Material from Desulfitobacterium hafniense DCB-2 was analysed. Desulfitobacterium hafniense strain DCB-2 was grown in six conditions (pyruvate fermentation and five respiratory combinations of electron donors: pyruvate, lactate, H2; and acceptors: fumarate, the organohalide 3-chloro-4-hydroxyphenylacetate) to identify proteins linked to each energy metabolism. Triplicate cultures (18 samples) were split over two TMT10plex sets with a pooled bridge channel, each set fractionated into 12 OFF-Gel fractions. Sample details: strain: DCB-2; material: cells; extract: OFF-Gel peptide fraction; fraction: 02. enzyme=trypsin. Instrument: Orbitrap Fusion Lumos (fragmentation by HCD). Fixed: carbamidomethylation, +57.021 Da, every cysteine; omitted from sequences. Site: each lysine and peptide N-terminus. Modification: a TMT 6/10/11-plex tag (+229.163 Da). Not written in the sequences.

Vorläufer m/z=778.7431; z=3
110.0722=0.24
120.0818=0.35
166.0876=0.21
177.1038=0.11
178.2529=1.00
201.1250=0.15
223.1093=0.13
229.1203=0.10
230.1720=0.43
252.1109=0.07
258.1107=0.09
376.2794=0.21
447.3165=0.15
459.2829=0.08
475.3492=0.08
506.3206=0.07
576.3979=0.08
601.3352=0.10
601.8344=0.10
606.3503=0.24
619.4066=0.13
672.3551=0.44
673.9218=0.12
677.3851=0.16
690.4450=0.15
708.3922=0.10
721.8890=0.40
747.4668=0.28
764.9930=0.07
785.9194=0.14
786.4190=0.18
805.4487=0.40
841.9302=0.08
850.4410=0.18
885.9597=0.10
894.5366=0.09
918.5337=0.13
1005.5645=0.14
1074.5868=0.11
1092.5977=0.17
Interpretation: ATGFAQLSSHNVQEALDLGF - 99%
PTMs: only the fixed ones | Molecular formula: C101[13C]4H161N26[15N]O33 | Calculated monoisotopic mass: 2333.1855 Da | Mass error: +9.4 ppm | Protein: Pyruvate:ferredoxin oxidoreductase (Dhaf_0054, B8FY18) | Taxon: Desulfitobacterium hafniense | Termini: one end was not made by the enzyme
Fragment annotation:
| m/z | ion |
|---|---|
| 166.0876 | y1 |
| 223.1093 | y2 |
| 459.2829 | b3 |
| 606.3503 | b4 |
| 677.3851 | b5 |
| 805.4487 | b6 |
| 918.5337 | b7 |
| 1005.5645 | b8 |
| 1092.5977 | b9 |
| 672.3551 | b11^2+ |
| 721.8890 | b12^2+ |
| 785.9194 | b13^2+ |
| 850.4410 | b14^2+ |
| 885.9597 | b15^2+ |
| 1074.5868 | b9-18 |
| 841.9302 | b14-17^2+ |
| 201.1250 | int LS |
| 229.1203 | int LD |
| 252.1109 | int HN |
| 258.1107 | int QE |
| 110.0722 | immonium H |
| 120.0818 | immonium F |
| 230.1720 | whole tag |
| 786.4190 | b13^2+ isotope |